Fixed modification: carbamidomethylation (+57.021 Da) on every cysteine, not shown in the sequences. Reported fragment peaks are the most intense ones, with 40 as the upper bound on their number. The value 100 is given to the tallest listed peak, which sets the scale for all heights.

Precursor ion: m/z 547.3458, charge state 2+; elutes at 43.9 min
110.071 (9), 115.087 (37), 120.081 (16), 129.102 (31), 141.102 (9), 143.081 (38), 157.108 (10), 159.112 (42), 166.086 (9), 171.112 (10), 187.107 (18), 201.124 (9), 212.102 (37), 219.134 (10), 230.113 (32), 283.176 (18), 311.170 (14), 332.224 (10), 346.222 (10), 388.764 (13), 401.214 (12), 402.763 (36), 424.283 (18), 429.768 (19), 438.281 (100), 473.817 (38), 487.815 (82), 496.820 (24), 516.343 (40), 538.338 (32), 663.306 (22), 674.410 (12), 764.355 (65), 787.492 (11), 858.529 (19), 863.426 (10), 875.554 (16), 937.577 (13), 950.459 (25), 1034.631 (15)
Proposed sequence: RPRAPIIAVT
Chance of being right: 99%
Modified residues: none
Elemental formula: C49H88N16O12
Precursor error: +0.3 ppm
Matched intensity: 42%
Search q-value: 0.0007
Source protein: Pyruvate kinase PKM (PKM, P14618)
Location: 445-454
Labelled peaks:
y2 +VT: 219.134
y5 +IIA: 516.343
y9: 937.577
b6(2+): 346.222
b7(2+) +I: 402.763
b8 +A: 875.554
b8(2+): 438.281
b9(2+) +V: 487.815
y2-H2O: 201.124
b6-NH3: 674.410
b7-NH3: 787.492
b8-NH3: 858.529
b8-NH3(2+): 429.768
precursor-H2O(2+): 538.338
int AV: 171.112

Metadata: Origin (species): Homo sapiens. Sample details: material: prefrontal cortex, sarkosyl-insoluble filament extract; clinical group: FTLD-TDP type C; extract: sarkosyl-insoluble, chymotrypsin digest; fraction: 1. Enzyme used for proteolysis: chymotrypsin. Fragment spectra were generated by HCD and measured on Q Exactive Plus.